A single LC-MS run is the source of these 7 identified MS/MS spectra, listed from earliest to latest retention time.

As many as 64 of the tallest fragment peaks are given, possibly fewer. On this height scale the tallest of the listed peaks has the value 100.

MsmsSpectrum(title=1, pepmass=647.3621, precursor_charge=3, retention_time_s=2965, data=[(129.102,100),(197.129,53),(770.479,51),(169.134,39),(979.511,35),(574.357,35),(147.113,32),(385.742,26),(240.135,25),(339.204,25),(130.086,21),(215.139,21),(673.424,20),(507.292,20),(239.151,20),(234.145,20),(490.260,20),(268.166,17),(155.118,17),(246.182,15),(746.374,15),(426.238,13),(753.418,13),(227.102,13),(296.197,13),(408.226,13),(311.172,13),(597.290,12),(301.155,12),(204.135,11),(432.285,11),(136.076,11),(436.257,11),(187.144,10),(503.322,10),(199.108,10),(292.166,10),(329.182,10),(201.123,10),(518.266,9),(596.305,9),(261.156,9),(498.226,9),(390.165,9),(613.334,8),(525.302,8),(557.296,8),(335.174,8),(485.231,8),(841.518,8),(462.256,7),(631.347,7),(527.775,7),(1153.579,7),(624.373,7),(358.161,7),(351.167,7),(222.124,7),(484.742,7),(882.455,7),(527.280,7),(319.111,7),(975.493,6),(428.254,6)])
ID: QKEEVKEDLAPVAASVVK (90%)
Formula: C85H146N22O29
Error: +1.0 ppm
Bond coverage: 8 of 17
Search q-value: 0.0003
Taxon: Treponema denticola
Fragment annotation: y1-H2O = 129.10, y8 = 770.48, y6 = 574.36, y1 = 147.11, y8(2+) = 385.74, b2-NH3 = 240.14, int(APVA) = 339.20, y1-NH3 = 130.09, y7 = 673.42, b2-H2O = 239.15, int(APV) = 268.17, y2 = 246.18, int(PVAAS) = 426.24, b5-NH3 = 597.29, y4 = 432.29, y5 = 503.32, int(VAAS) = 329.18, b5-H2O = 596.31, b4-NH3 = 498.23, int(PVAASV) = 525.30, b8-NH3(2+) = 485.23, y9 = 841.52, b10-NH3 = 1153.58, int(EEV) = 358.16, b8-H2O(2+) = 484.74

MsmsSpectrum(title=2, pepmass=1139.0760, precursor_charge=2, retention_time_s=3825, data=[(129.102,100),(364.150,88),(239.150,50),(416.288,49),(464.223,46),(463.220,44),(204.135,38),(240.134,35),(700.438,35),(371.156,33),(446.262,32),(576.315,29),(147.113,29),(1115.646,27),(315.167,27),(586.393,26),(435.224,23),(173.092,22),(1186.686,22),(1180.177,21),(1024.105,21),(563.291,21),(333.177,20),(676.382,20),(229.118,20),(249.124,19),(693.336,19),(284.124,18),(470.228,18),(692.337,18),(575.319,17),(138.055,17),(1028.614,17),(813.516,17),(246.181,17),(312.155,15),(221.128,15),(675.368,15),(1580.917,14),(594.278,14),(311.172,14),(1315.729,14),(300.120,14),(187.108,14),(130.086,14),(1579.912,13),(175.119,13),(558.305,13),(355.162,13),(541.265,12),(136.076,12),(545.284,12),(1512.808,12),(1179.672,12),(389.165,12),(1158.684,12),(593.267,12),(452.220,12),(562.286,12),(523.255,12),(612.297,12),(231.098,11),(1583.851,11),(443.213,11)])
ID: ATESVAAANM[+15.9949]EASSQINGIGLVK (99%)
Formula: C94H161N27O36S
Error: +2.5 ppm
Bond coverage: 12 of 22
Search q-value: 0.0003
Taxon: Treponema denticola
Fragment annotation: y1-H2O = 129.10, y4 = 416.29, y7 = 700.44, b4-H2O = 371.16, y1 = 147.11, y11 = 1115.65, y6 = 586.39, b2 = 173.09, y12 = 1186.69, b3-H2O = 284.12, b5-H2O = 470.23, y10 = 1028.61, y8 = 813.52, y2 = 246.18, y13 = 1315.73, y1-NH3 = 130.09, b6-H2O = 541.27, y15-CH4SO = 1512.81, b4 = 389.17, b7-H2O = 612.30, y16-CH4SO = 1583.85

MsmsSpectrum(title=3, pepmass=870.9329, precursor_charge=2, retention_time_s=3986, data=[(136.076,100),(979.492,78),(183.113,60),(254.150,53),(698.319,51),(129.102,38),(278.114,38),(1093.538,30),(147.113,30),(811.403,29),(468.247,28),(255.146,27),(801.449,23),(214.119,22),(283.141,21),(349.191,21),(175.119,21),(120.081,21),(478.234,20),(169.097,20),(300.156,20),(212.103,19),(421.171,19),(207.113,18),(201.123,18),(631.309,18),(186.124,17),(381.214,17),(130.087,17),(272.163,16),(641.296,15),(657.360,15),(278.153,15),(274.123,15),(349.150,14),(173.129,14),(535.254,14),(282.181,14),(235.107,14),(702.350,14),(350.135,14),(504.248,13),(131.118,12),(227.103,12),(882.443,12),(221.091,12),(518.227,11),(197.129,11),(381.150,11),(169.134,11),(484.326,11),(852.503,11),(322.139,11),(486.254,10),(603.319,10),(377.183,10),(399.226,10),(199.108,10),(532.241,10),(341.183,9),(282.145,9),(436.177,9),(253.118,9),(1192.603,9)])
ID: ISAYNVNPAIGYEAMK (99%)
Formula: C78H121N19O24S
Error: -2.3 ppm
Bond coverage: 13 of 15
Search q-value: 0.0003
Taxon: Treponema denticola
Fragment annotation: immonium Y = 136.08, y9 = 979.49, b2-H2O = 183.11, b3-H2O = 254.15, y6 = 698.32, y1-H2O = 129.10, int(YN) = 278.11, y10 = 1093.54, y1 = 147.11, y7 = 811.40, int(NV) = 214.12, int(NPA) = 283.14, y3 = 349.19, y4 = 478.23, int(PA) = 169.10, int(NP) = 212.10, int(GYEA) = 421.17, int(AY-CO) = 207.11, b2 = 201.12, b6-NH3 = 631.31, int(NV-CO) = 186.12, y1-NH3 = 130.09, b3 = 272.16, y5 = 641.30, y2 = 278.15, int(AYN) = 349.15, a2 = 173.13, int(PAI) = 282.18, int(AY) = 235.11, int(GYE) = 350.14, y8 = 882.44, int(GY) = 221.09, int(SAY) = 322.14, int(YNV) = 377.18, b5-NH3 = 532.24, y11 = 1192.60

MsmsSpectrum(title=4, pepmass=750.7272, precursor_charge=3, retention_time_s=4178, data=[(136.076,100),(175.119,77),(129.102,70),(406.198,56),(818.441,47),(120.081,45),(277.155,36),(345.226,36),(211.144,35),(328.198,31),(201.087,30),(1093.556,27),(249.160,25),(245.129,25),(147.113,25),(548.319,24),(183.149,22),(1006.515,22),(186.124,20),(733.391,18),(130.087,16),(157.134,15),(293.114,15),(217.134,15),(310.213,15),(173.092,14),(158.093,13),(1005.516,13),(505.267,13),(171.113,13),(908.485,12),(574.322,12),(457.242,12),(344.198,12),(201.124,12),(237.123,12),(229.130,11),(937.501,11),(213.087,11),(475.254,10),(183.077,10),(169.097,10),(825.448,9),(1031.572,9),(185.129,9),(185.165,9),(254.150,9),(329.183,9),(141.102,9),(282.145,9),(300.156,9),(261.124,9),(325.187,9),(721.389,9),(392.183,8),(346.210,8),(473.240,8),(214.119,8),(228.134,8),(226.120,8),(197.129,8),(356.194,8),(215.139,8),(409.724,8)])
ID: NVKPASVETYETLPFVEQAK (90%)
Formula: C102H160N24O33
Error: +0.8 ppm
Bond coverage: 8 of 19
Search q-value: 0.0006
Taxon: Treponema denticola
Fragment annotation: immonium Y = 136.08, y1-H2O = 129.10, y7 = 818.44, immonium F = 120.08, y3-H2O = 328.20, y1 = 147.11, a2 = 186.12, y1-NH3 = 130.09, b9-H2O = 908.49, y5 = 574.32, y4-H2O = 457.24, int(PFV) = 344.20, y2-NH3 = 201.12, y4 = 475.25, b8 = 825.45, y3-NH3 = 329.18, b3-NH3 = 325.19, y6 = 721.39, y3 = 346.21, int(PFVE) = 473.24, b2 = 214.12, y7(2+) = 409.72

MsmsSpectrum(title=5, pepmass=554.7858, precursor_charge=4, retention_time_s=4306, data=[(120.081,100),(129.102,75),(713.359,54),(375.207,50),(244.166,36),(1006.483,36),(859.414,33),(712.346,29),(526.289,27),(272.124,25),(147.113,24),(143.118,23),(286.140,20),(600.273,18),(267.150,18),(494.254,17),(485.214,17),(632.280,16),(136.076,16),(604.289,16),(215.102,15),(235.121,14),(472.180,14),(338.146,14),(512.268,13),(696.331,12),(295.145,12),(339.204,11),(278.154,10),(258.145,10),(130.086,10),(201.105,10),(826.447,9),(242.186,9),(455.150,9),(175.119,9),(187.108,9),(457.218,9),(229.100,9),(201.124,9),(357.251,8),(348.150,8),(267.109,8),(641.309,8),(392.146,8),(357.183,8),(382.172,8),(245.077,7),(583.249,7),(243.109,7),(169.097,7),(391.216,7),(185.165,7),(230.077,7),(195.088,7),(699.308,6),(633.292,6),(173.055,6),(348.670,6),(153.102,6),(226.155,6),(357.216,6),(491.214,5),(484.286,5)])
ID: LKGGQNDIVDGIFFAEHPMK (99%)
Formula: C100H154N26O29S
Error: +2.0 ppm
Bond coverage: 12 of 19
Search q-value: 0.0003
Taxon: Treponema denticola
Fragment annotation: immonium F = 120.08, y1-H2O = 129.10, b7 = 713.36, y3 = 375.21, y8 = 1006.48, y7 = 859.41, y6 = 712.35, int(VDG) = 272.12, y1 = 147.11, int(DGI) = 286.14, int(FF-CO) = 267.15, y4-H2O = 494.25, int(FAEH) = 485.21, int(VD) = 215.10, int(HP) = 235.12, int(AEH) = 338.15, y4 = 512.27, b7-NH3 = 696.33, int(FF) = 295.15, b4-NH3 = 339.20, y2 = 278.15, y1-NH3 = 130.09, int(PM-CO) = 201.11, b8 = 826.45, b2 = 242.19, int(VD-CO) = 187.11, int(PM) = 229.10, int(EH) = 267.11, y5 = 641.31, b7(2+) = 357.18, int(QN) = 243.11, int(ND) = 230.08, int(DG) = 173.06, b7-NH3(2+) = 348.67, b5 = 484.29

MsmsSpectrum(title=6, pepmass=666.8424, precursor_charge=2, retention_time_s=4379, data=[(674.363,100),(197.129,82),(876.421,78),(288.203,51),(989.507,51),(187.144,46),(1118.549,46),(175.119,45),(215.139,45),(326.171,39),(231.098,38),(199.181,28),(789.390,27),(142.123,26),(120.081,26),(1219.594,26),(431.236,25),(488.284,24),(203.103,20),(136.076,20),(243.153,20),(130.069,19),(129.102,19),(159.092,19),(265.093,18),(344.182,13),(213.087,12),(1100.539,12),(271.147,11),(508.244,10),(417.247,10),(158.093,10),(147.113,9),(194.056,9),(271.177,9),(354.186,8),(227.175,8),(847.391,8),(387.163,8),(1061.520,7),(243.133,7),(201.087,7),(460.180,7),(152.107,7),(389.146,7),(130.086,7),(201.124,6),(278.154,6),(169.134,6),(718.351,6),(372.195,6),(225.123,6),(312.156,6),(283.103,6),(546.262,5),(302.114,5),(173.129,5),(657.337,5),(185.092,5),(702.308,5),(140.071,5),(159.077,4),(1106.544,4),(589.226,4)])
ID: ITELSDWAELR (99%)
Formula: C59H93N15O20
Error: -1.4 ppm
Bond coverage: 10 of 10
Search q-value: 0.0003
Taxon: Treponema denticola
Fragment annotation: y5 = 674.36, b2-H2O = 197.13, y7 = 876.42, y2 = 288.20, y8 = 989.51, a2 = 187.14, y9 = 1118.55, y1 = 175.12, b2 = 215.14, b3-H2O = 326.17, int(TE) = 231.10, y6 = 789.39, y10 = 1219.59, y4 = 488.28, int(TE-CO) = 203.10, immonium W = 159.09, b3 = 344.18, int(TE-H2O) = 213.09, y9-H2O = 1100.54, y3 = 417.25, y1-NH3 = 158.09, y2-NH3 = 271.18, int(EL) = 243.13, int(AE) = 201.09, int(SDWA) = 460.18, int(SDW) = 389.15, int(LS) = 201.12, int(EL-H2O) = 225.12, int(DW) = 302.11, int(LS-CO) = 173.13, y5-NH3 = 657.34

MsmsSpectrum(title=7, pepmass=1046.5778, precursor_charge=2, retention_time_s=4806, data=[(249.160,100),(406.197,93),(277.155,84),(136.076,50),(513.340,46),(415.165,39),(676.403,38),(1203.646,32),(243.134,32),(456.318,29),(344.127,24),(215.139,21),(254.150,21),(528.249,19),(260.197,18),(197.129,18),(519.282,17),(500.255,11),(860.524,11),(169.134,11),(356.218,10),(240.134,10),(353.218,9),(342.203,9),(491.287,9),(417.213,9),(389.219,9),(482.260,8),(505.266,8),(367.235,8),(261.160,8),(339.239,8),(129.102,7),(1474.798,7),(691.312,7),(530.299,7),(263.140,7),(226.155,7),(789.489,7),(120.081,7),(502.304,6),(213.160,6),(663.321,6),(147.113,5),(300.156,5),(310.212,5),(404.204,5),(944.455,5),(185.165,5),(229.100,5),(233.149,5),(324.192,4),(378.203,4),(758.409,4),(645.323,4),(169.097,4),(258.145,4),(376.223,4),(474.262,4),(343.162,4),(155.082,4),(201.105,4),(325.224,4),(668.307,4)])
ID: YIEIVGTIPMDAIYGPVLK (99%)
Formula: C99H158N20O27S
Error: +4.0 ppm
Bond coverage: 12 of 18
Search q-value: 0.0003
Taxon: Treponema denticola
Fragment annotation: a2 = 249.16, b3 = 406.20, b2 = 277.16, immonium Y = 136.08, y5 = 513.34, int(PMDA) = 415.17, y6 = 676.40, y11 = 1203.65, int(IE) = 243.13, y4 = 456.32, int(PMD) = 344.13, int(TI) = 215.14, int(GPV) = 254.15, int(PMDAI) = 528.25, y2 = 260.20, int(PV) = 197.13, b4 = 519.28, y8 = 860.52, int(PV-CO) = 169.13, int(IEI) = 356.22, int(VGT-H2O) = 240.13, int(EIV) = 342.20, a4 = 491.29, int(YGPV) = 417.21, int(GPVL) = 367.24, y1-H2O = 129.10, y14 = 1474.80, int(PMDAIY) = 691.31, y7 = 789.49, int(IV) = 213.16, y1 = 147.11, int(DAI) = 300.16, int(PVL) = 310.21, int(IV-CO) = 185.17, int(PM) = 229.10, int(EIV-H2O) = 324.19, a3 = 378.20, b7-H2O = 758.41, int(VGT) = 258.15, int(GP) = 155.08, int(PM-CO) = 201.11

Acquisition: This one is from Treponema denticola ATCC 35405. Experimental condition: strain: ATCC 35405. The enzyme used for digestion was trypsin. Setup: Q Exactive, HCD.